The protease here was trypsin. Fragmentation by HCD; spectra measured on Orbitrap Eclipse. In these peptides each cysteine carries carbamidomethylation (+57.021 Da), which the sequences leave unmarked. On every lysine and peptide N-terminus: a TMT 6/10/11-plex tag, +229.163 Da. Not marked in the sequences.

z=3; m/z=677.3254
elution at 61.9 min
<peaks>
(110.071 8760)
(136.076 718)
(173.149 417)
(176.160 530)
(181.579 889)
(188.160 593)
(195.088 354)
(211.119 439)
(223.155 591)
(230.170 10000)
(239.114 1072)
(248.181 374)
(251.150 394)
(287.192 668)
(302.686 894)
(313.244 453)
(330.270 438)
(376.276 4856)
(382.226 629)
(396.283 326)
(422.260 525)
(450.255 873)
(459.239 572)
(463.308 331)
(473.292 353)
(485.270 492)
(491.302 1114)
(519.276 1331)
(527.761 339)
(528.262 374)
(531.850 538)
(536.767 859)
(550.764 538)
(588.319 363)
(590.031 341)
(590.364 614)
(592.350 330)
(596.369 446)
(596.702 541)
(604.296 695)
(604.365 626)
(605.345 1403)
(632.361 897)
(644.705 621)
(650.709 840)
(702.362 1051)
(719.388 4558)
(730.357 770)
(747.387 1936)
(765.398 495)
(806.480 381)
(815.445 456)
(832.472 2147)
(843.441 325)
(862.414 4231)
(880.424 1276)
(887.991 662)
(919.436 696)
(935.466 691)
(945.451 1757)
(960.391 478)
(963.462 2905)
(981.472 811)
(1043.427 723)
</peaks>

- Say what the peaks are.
  376.28,y1 +K
491.30,y2 +D
605.35,y3 +N
719.39,y4 +N
832.47,y5 +I
485.27,y6(2+) +H
287.19,b1 +G
450.26,b2 +Y
960.39,b6
473.29,y2-18
588.32,y3-17
702.36,y4-17
815.45,y5-17
519.28,b3-98
632.36,b4-98
747.39,b5-98
862.41,b6-98
963.46,b7-98
1043.43,b7-18
550.76,b8-98(2+)
422.26,a2
211.12,internal-TH-28
223.16,internal-HI-28
239.11,internal-TH
251.15,internal-HI
110.07,imm. H
136.08,imm. Y
230.17,cleaved tag

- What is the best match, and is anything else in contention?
  GYS(ph)LDDTHINNDK (confidence 0.99)

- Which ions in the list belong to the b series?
  b1, b2 and b6.